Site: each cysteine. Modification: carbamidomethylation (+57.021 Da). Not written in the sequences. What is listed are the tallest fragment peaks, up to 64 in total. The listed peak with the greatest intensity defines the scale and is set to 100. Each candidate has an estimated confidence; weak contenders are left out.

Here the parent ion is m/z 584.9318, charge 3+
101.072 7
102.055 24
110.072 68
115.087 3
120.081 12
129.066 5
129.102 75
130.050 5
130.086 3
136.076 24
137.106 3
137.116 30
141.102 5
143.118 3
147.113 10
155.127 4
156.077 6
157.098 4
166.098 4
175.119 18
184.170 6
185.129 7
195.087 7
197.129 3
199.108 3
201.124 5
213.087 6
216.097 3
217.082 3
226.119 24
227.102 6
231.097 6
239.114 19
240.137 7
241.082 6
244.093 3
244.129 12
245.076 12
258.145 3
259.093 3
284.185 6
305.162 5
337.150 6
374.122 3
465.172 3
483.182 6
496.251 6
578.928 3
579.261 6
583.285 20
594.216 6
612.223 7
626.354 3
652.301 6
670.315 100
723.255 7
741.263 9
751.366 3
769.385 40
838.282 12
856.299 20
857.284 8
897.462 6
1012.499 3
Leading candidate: HTEN(deam)EEDKVSSSSFR, probability 99%
PTMs: deamidation on N4
Calculated monoisotopic mass: 1751.7598 Da
Bond coverage: 10 of 14
Protein match: Bifunctional coenzyme A synthase (COASY, Q13057)
Taxon: Homo sapiens
Measured neutral mass: 1751.774 Da
Residues the ladder does not order: H1-T2, E3-N4, S12-F14
Peak labels: Imm-E (102.055) | Imm-H (110.072) | Imm-F (120.081) | y1 (175.119) | internal-TE-18 (213.087) | internal-EN(deam)-28 (217.082) | internal-TE (231.097) | b2 (239.114) | internal-EE-18 (241.082) | internal-DK (244.129) | internal-EN(deam) (245.076) | internal-EE (259.093) | y2-17 (305.162) | internal-EN(deam)E (374.122) | b4-18 (465.172) | b4 (483.182) | y4 (496.251) | precursor-18^3 (578.928) | precursor-17^3 (579.261) | y5 (583.285) | b5-18 (594.216) | b5 (612.223) | y6-18 (652.301) | y6 (670.315) | b6-18 (723.255) | b6 (741.263) | y7-18 (751.366) | y7 (769.385) | b7-18 (838.282) | b7 (856.299) | y9 (1012.499)

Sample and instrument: The sample was sourced from Homo sapiens. Sample details: material: breast tumour tissue (FFPE) spiked with super-SILAC mix. The peptides come from proteins digested with trypsin. The data were collected using HCD fragmentation.